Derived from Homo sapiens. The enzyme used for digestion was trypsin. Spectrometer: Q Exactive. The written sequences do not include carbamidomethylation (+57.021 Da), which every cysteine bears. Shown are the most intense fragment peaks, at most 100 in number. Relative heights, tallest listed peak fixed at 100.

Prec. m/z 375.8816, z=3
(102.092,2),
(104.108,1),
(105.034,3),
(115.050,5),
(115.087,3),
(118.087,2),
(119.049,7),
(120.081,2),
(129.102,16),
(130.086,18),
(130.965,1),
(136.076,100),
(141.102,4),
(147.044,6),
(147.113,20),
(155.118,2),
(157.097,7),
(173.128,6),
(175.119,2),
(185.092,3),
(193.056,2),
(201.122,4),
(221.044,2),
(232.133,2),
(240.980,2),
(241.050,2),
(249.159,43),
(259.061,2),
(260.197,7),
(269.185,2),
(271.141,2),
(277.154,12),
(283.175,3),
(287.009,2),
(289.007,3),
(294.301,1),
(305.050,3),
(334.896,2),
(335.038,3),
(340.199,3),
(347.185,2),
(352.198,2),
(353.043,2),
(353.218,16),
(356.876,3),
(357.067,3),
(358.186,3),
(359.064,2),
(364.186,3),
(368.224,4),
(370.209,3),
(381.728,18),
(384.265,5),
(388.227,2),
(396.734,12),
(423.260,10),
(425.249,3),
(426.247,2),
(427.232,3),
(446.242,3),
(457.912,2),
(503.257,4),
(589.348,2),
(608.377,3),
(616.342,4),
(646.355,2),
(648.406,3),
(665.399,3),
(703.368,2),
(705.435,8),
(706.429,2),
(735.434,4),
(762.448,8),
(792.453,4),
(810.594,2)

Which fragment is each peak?
y1-H2O 129.102, y1-NH3 130.086, Imm-Y 136.076, y1 147.113, internal SP-CO 157.097, internal LS-CO 173.128, internal SP 185.092, internal LS 201.122, a2 249.159, y2 260.197, b2 277.154, internal PK[GG] 340.199, b5^2 352.198, b3 364.186, precursor-NH3^3 370.209, y5^2 381.728, y3 423.260, y6^2 425.249, internal SPK[GG] 427.232, internal PK[GG]Y 503.257, internal PK[GG]YI 616.342, y4 665.399, b5 703.368, y5 762.448

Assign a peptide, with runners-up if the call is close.
- YLSPK[GG]YIK 0.99